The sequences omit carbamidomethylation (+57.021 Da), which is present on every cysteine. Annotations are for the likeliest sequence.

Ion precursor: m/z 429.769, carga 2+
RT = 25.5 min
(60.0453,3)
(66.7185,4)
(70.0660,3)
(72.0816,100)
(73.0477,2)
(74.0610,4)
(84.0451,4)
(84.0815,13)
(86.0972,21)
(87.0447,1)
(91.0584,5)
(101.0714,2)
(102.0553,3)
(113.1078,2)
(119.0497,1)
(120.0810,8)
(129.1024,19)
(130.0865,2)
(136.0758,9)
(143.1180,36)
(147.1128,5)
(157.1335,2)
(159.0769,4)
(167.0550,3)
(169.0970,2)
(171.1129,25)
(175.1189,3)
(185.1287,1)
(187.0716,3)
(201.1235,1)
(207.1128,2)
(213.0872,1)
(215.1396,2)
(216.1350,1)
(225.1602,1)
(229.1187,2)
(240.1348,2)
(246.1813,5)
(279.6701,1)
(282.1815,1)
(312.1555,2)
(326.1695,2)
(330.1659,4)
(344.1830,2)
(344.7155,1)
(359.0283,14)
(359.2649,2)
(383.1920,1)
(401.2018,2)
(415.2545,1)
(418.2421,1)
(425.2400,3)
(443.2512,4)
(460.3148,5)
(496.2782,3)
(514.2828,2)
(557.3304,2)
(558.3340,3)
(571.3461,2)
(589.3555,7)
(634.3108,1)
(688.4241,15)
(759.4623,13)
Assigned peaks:
72.0816	immonium V
143.1180	a2
171.1129	b2
86.0972	immonium L/I
129.1024	y1-H2O
688.4241	y6
759.4623	y7
84.0815	immonium K-NH3
589.3555	y5
246.1813	y2
460.3148	y4
147.1128	y1
443.2512	internal-VETL
84.0451	immonium E-H2O
330.1659	internal-VET
74.0610	immonium T
102.0553	immonium E
229.1187	internal-VE
344.1830	internal-ETL
401.2018	internal-AVET
312.1555	internal-VET-H2O
359.2649	y3
215.1396	internal-TL
130.0865	y1-NH3
326.1695	internal-ETL-H2O
571.3461	y5-H2O
201.1235	internal-VE-CO
344.7155	y6 2+
Best hit: VAVETLVK
Confidence in the match: secure, 99%
Modifications: none; Chemical formula: C39H71N9O12; Theoretical neutral mass: 857.5222 Da; Share of listed intensity explained: 76%; Cleavages seen: 7 of 7; Measured neutral mass: 857.523 Da

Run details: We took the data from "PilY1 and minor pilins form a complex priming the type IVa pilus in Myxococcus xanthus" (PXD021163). The sample analysed here came from Myxococcus xanthus DK 1622. Digested with trypsin. Tandem mass spectra were obtained on Q Exactive.